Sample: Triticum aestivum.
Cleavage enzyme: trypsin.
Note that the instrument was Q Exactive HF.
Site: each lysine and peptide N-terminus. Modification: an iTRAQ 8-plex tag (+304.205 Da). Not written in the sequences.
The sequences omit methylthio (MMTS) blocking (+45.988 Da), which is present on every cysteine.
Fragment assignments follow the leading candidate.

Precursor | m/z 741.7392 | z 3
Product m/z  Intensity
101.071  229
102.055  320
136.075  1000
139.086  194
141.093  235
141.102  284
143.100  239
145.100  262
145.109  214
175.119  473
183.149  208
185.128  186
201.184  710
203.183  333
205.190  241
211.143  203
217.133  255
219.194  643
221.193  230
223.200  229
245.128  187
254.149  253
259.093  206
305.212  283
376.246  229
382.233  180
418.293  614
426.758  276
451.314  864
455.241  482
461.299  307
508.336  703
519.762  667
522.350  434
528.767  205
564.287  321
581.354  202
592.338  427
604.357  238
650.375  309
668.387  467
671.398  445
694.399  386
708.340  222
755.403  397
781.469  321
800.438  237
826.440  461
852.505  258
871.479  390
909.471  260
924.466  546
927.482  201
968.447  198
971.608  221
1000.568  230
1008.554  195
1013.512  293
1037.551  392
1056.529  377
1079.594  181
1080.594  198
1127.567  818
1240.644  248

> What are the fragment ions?
136.075 -> Imm-Y; 305.212 -> cleaved tag; 418.293 -> b1; 451.314 -> y1; 522.350 -> y2; 581.354 -> b2; 650.375 -> b3-H2O; 668.387 -> b3; 694.399 -> y4; 781.469 -> b4; 852.505 -> b5; 1008.554 -> b7-H2O; 1013.512 -> y7; 1079.594 -> b8-H2O; 1080.594 -> b8-H2O 13C

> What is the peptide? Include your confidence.
LYSIASSALGDFGDAK
Match confidence: almost certain
Not ruled out: none found

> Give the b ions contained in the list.
b1, b2, b3, b4 and b5.

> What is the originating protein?
Ferredoxin--NADP reductase, chloroplastic (CFC21_106482, A0A9R1N9L1), residues 142 to 157 (other genes whose proteins hold it: 3).

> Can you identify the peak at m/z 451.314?
It is y1 at m/z 451.314: the last residue (K), charge 1+.

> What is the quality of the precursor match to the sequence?
The mass error is -3.9 ppm, as the calculated m/z is 741.7421.